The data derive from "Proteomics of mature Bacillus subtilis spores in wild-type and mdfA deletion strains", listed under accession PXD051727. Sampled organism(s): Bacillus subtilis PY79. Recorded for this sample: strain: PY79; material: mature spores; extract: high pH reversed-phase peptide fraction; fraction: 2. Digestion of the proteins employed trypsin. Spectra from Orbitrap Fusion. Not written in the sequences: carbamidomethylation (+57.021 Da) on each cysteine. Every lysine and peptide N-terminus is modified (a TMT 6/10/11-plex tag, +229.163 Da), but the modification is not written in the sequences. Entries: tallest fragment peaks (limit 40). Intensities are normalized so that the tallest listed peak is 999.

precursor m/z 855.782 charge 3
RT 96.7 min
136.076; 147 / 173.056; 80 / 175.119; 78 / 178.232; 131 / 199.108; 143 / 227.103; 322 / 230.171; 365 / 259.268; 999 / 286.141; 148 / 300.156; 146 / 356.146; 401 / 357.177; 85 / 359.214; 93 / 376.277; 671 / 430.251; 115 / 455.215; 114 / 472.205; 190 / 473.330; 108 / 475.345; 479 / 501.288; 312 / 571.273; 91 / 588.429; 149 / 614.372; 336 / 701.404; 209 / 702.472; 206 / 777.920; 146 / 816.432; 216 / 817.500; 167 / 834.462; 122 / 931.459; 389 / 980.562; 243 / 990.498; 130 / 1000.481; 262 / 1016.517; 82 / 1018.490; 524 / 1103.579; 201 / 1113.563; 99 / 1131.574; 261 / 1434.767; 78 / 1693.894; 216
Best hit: EAALSN[Deamidated]N[Deamidated]SIPEEVYDNLVK [99%]
Elemental formula: C107[13C]8H183N23[15N]2O40
Matched intensity: 72%
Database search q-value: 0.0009
From protein: Oligopeptidase PepF (pepF, O31605)
Position in protein: 323-341
Taxon: Bacillus subtilis
Observed mass: 2564.324 Da
Stretches of unproven order: P10-V13
Peak labels:
376.277  y1+
1018.490  b8+
475.345  y2+
356.146  int. PEE
931.459  b7+
230.171  intact tag
614.372  b4+
227.103  int. PE
501.288  b3+
1000.481  b8-H2O+
1131.574  b9+
980.562  y6+
816.432  b6+
701.404  b5+
702.472  y4+
1103.579  a9+
817.500  y5+
588.429  y3+
136.076  imm(Y)
199.108  int. PE-CO
990.498  a8+
430.251  b2+
455.215  int. PEEV
1113.563  b9-H2O+
359.214  b1+
1434.767  y10+